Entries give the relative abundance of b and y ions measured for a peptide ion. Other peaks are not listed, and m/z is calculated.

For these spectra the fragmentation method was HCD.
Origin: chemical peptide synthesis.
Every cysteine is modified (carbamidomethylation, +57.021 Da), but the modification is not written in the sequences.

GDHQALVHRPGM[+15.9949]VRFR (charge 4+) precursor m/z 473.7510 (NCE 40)
[173.056, 13] (b2)
[175.119, 100] (y1)
[239.648, 6] (y3²⁺)
[289.182, 20] (y4²⁺)
[310.115, 50] (b3)
[322.187, 16] (y2)
[390.204, 6] (b11³⁺)
[391.211, 14] (y6²⁺)
[391.214, 14] (y9³⁺)
[424.237, 12] (y10³⁺)
[438.173, 21] (b4)
[439.737, 24] (y7²⁺)
[461.931, 17] (y11³⁺)
[485.610, 49] (y12³⁺)
[509.210, 18] (b5)
[528.296, 28] (y13³⁺)
[573.295, 10] (b15³⁺)
[586.317, 12] (y9²⁺)
[622.294, 14] (b6)

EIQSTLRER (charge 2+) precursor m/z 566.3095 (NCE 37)
[175.119, 100] (y1)
[243.134, 17] (b2)
[287.177, 4] (y4²⁺)
[304.162, 22] (y2)
[337.701, 7] (y5²⁺)
[371.193, 9] (b3)
[381.217, 15] (y6²⁺)
[414.732, 1] (b7²⁺)
[445.246, 51] (y7²⁺)
[458.225, 1] (b4)
[460.263, 4] (y3)
[501.788, 81] (y8²⁺)
[573.347, 6] (y4)
[672.356, 1] (b6)
[674.394, 7] (y5)
[761.426, 24] (y6)
[828.457, 14] (b7)
[889.485, 19] (y7)
[957.500, 17] (b8)
[1002.569, 1] (y8)

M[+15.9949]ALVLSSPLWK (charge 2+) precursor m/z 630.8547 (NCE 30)
[147.113, 6] (y1)
[219.080, 70] (b2)
[332.164, 99] (b3)
[333.192, 14] (y2)
[431.232, 25] (b4)
[446.276, 1] (y3)
[543.329, 29] (y4)
[544.316, 7] (b5)
[630.361, 28] (y5)
[717.393, 53] (y6)
[718.380, 11] (b7)
[830.477, 100] (y7)
[929.545, 95] (y8)
[1042.630, 40] (y9)
[1113.667, 8] (y10)

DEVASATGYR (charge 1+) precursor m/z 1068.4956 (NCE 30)
[175.119, 32] (y1)
[245.077, 13] (b2)
[338.182, 4] (y2)
[344.145, 19] (b3)
[395.204, 8] (y3)
[415.182, 14] (b4)
[496.251, 8] (y4)
[502.214, 8] (b5)
[567.289, 7] (y5)
[573.251, 7] (b6)
[654.321, 6] (y6)
[674.299, 6] (b7)
[725.358, 5] (y7)
[731.321, 3] (b8)
[824.426, 43] (y8)
[894.384, 2] (b9)
[953.469, 100] (y9)

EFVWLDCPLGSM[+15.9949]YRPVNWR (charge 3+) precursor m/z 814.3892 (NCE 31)
[175.119, 15] (y1)
[277.118, 95] (b2)
[376.187, 36] (b3)
[562.266, 14] (b4)
[569.285, 1] (y8²⁺)
[641.311, 10] (y10²⁺)
[671.362, 9] (y5)
[675.350, 6] (b5)
[697.854, 5] (y11²⁺)
[746.380, 60] (y12²⁺)
[826.395, 81] (y13²⁺)
[883.909, 100] (y14²⁺)
[940.451, 80] (y15²⁺)
[1033.490, 60] (y16²⁺)
[1083.025, 12] (y17²⁺)

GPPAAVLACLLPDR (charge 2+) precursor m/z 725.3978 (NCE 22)
[155.081, 16] (b2)
[175.119, 5] (y1)
[252.134, 6] (b3)
[290.146, 2] (y2)
[323.171, 13] (b4)
[387.199, 100] (y3)
[394.208, 27] (b5)
[493.277, 40] (b6)
[500.283, 30] (y4)
[606.361, 36] (b7)
[613.367, 8] (y5)
[648.361, 11] (y12²⁺)
[677.398, 24] (b8)
[696.887, 5] (y13²⁺)
[773.397, 30] (y6)
[837.429, 6] (b9)
[844.435, 48] (y7)
[950.513, 23] (b10)
[957.519, 48] (y8)
[1056.587, 31] (y9)
[1063.597, 75] (b11)
[1127.624, 18] (y10)
[1160.650, 1] (b12)
[1198.661, 8] (y11)
[1275.677, 3] (b13)
[1295.714, 39] (y12)

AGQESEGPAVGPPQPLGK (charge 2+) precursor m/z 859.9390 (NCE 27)
[147.113, 9] (y1)
[204.134, 16] (y2)
[257.124, 13] (b3)
[386.167, 16] (b4)
[414.271, 44] (y4)
[602.242, 11] (b6)
[659.263, 11] (b7)
[736.435, 36] (y7)
[793.457, 100] (y8)
[827.353, 9] (b9)
[892.525, 12] (y9)
[926.421, 20] (b10)
[983.443, 12] (b11)
[1060.615, 33] (y11)
[1117.636, 45] (y12)
[1246.679, 9] (y13)
[1333.711, 16] (y14)

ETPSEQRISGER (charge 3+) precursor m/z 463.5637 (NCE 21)
[175.119, 2] (y1)
[231.098, 10] (b2)
[359.204, 3] (y6²⁺)
[361.183, 2] (y3)
[423.233, 12] (y7²⁺)
[448.215, 7] (y4)
[487.754, 6] (y8²⁺)
[531.270, 13] (y9²⁺)
[579.797, 100] (y10²⁺)

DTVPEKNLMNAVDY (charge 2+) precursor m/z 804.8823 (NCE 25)
[182.081, 29] (y1)
[217.082, 41] (b2)
[297.108, 90] (y2)
[316.150, 29] (b3)
[396.177, 16] (y3)
[413.203, 2] (b4)
[449.237, 3] (b8²⁺)
[467.214, 4] (y4)
[514.758, 6] (b9²⁺)
[534.263, 1] (y9²⁺)
[571.779, 43] (b10²⁺)
[581.257, 5] (y5)
[598.784, 19] (y10²⁺)
[607.298, 100] (b11²⁺)
[647.311, 60] (y11²⁺)
[656.832, 2] (b12²⁺)
[670.341, 2] (b6)
[696.845, 5] (y12²⁺)
[712.297, 3] (y6)
[784.384, 9] (b7)
[825.381, 1] (y7)
[897.468, 21] (b8)
[939.424, 1] (y8)
[1028.508, 26] (b9)
[1067.519, 3] (y9)
[1142.551, 15] (b10)
[1196.562, 10] (y10)
[1213.588, 30] (b11)
[1293.614, 59] (y11)
[1312.657, 12] (b12)
[1427.683, 7] (b13)

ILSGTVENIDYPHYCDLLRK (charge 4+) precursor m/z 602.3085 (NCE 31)
[147.113, 6] (y1)
[227.175, 33] (b2)
[265.195, 2] (y4²⁺)
[303.214, 4] (y2)
[314.207, 4] (b3)
[401.210, 2] (y9³⁺)
[416.298, 4] (y3)
[455.564, 4] (y10³⁺)
[472.277, 8] (b5)
[529.382, 9] (y4)
[531.601, 3] (y12³⁺)
[552.785, 25] (y8²⁺)
[571.345, 6] (b6)
[601.311, 83] (y9²⁺)
[644.409, 3] (y5)
[682.843, 41] (y10²⁺)
[700.388, 7] (b7)
[727.353, 3] (y18³⁺)
[740.356, 100] (y11²⁺)
[796.898, 28] (y12²⁺)
[801.894, 8] (b14²⁺)
[804.440, 9] (y6)
[814.430, 9] (b8)
[853.920, 42] (y13²⁺)
[918.441, 36] (y14²⁺)
[967.503, 13] (y7)
[967.975, 9] (y15²⁺)
[1018.499, 3] (y16²⁺)
[1047.010, 3] (y17²⁺)
[1090.526, 3] (y18²⁺)
[1104.562, 6] (y8)
[1201.615, 16] (y9)
[1479.705, 3] (y11)

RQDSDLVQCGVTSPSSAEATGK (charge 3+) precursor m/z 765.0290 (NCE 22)
[147.113, 4] (y1)
[204.134, 8] (y2)
[305.182, 4] (y3)
[358.172, 3] (b6²⁺)
[376.219, 6] (y4)
[407.706, 13] (b7²⁺)
[424.211, 30] (y9²⁺)
[467.727, 12] (y10²⁺)
[471.736, 11] (b8²⁺)
[487.226, 10] (b4)
[505.262, 3] (y5)
[518.251, 8] (y11²⁺)
[551.751, 18] (b9²⁺)
[580.262, 44] (b10²⁺)
[596.296, 2] (y13²⁺)
[602.253, 5] (b5)
[629.796, 56] (b11²⁺)
[663.331, 5] (y7)
[676.312, 15] (y14²⁺)
[680.320, 37] (b12²⁺)
[715.337, 41] (b6)
[723.836, 11] (b13²⁺)
[740.341, 17] (y15²⁺)
[750.363, 9] (y8)
[814.405, 42] (b7)
[847.416, 95] (y9)
[859.394, 3] (b16²⁺)
[934.448, 51] (y10)
[942.464, 26] (b8)
[959.434, 3] (b18²⁺)
[1035.495, 100] (y11)
[1045.476, 4] (b20²⁺)
[1102.495, 9] (b9)
[1134.564, 10] (y12)
[1159.516, 17] (b10)
[1191.585, 14] (y13)
[1258.584, 14] (b11)
[1351.616, 9] (y14)
[1359.632, 4] (b12)
[1446.664, 4] (b13)
[1479.674, 2] (y15)